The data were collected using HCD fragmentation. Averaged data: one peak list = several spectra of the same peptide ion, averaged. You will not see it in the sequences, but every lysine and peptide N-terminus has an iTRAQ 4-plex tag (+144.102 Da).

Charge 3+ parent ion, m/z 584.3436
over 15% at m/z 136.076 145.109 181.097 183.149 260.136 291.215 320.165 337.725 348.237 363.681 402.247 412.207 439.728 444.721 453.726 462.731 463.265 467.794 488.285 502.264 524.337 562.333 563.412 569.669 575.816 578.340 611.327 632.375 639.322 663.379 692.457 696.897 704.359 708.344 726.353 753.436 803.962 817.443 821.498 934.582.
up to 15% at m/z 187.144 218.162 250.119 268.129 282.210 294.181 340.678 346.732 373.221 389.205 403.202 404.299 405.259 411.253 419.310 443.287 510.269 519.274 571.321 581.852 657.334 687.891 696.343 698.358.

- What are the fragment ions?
  291.215 is y1, 563.412 is y2, 282.210 is y2++, 692.457 is y3, 346.732 is y3++, 821.498 is y4, 411.253 is y4++, 934.582 is y5, 467.794 is y5++, 524.337 is y6++, 581.852 is y7++, 632.375 is y8++, 696.897 is y9++, 753.436 is y10++, 488.285 is b3, 704.359 is b5, 817.443 is b6, 337.725 is y3-H2O++, 402.247 is y4-H2O++, 687.891 is y9-H2O++, 571.321 is b4-H2O, 218.162 is a1, 578.340 is precursor-H2O+++, 145.109 is intact tag

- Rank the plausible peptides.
  TIETDILEEKK
Match confidence: near certain

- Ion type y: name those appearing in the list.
  y1, y2, y3, y4, y5, y6, y7, y8, y9 and y10.

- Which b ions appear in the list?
  b3, b5 and b6.

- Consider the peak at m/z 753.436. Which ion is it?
  m/z 753.436 is assigned as y10++, that is, the last 10 residues (IETDILEEKK), charge 2+.